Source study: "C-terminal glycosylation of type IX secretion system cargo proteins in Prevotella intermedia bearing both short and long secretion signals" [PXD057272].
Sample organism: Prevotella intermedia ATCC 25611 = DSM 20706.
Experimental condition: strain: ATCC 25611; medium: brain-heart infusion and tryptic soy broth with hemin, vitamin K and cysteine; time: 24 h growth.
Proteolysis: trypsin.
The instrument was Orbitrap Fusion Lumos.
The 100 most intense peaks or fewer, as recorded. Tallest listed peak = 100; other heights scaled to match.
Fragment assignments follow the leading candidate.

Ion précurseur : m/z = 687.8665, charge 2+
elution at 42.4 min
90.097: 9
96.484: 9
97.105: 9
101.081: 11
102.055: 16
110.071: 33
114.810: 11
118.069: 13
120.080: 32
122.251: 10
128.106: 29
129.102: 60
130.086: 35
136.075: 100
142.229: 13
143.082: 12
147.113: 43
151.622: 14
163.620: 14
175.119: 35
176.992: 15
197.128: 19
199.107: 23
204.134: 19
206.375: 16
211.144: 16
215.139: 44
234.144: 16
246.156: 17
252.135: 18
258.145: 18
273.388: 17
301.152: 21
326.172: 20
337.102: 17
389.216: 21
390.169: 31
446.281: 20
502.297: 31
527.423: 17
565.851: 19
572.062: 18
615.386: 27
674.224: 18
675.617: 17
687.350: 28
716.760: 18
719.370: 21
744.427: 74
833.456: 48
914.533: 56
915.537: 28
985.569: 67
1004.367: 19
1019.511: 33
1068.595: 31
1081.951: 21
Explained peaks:
  102.055 imm(E)
  175.119 y1
  215.139 a2
  246.156 y2
  326.172 b3-CH4SO
  389.216 y3
  390.169 b3
  502.297 y4
  615.386 y5
  744.427 y6
  914.533 y8
  915.537 y8 M+1
  985.569 y9
Best hit: LEM(+15.99)AGIEIIE(+14.02)AR
ID confidence: 90%
Modifications: oxidation on M3 and methylation on E10 | Molecular formula: C59H103N15O20S | Calculated mass: 1373.7225 Da | Precursor mass error: -2.9 ppm | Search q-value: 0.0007 | Precursor neutral mass: 1373.718 Da | Order not fixed by the main ion series: L1-M3, G5-I6